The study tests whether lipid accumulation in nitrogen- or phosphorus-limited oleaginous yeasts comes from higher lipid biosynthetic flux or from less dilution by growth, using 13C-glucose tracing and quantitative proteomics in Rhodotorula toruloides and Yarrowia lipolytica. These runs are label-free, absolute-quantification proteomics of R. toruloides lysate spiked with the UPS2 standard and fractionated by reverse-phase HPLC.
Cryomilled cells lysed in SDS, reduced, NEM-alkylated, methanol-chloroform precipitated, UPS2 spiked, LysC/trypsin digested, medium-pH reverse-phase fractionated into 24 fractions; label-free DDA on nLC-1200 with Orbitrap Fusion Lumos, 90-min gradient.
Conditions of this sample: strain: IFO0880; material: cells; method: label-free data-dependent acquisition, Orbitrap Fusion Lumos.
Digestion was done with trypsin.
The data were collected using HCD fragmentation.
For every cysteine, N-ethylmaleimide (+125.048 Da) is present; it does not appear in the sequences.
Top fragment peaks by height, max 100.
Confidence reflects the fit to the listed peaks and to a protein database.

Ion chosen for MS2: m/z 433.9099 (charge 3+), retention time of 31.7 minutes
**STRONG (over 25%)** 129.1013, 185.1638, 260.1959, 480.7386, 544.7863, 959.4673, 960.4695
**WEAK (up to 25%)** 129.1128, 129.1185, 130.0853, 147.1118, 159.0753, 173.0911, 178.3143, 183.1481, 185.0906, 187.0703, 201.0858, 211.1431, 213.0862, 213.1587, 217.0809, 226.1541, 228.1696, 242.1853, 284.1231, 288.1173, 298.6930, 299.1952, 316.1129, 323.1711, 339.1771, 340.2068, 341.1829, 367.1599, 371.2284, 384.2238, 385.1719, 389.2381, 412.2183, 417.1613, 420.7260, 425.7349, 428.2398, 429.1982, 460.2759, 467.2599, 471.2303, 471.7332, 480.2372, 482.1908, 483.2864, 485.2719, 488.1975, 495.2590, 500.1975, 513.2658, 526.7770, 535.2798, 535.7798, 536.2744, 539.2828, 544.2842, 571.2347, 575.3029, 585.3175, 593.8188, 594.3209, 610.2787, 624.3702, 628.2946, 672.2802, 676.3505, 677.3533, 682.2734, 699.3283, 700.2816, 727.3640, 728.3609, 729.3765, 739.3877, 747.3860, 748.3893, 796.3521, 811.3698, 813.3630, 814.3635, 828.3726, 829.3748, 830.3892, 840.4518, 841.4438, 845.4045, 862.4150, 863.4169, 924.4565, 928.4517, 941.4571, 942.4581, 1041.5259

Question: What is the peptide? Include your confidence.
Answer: IVKPDATDAEIK (prob. 0.99)

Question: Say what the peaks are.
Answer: 129.1013 [y1-18], 959.4673 [y9], 185.1638 [a2], 260.1959 [y2], 575.3029 [y5], 460.2759 [y4], 147.1118 [y1], 480.2372 [y9^2], 544.2842 [y10^2], 316.1129 [int DAE], 213.1587 [b2], 676.3505 [y6], 130.0853 [y1-17], 863.4169 [y8 isotope], 941.4571 [y9-18], 412.2183 [int KPDA], 862.4150 [y8], 747.3860 [y7], 284.1231 [int PDA], 624.3702 [b6], 500.1975 [int PDATD], 371.2284 [y3-18], 389.2381 [y3], 417.1613 [int TDAE], 593.8188 [y11^2], 385.1719 [int PDAT], 535.2798 [y10-18^2], 471.2303 [y9-18^2], 571.2347 [int PDATDA], 341.1829 [int KPD], 242.1853 [y2-18], 729.3765 [y7-18], 288.1173 [int DAT], 211.1431 [b4-17^2], 420.7260 [b8^2], 840.4518 [b8], 429.1982 [int DAEI]

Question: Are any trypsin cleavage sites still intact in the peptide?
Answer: No site was missed.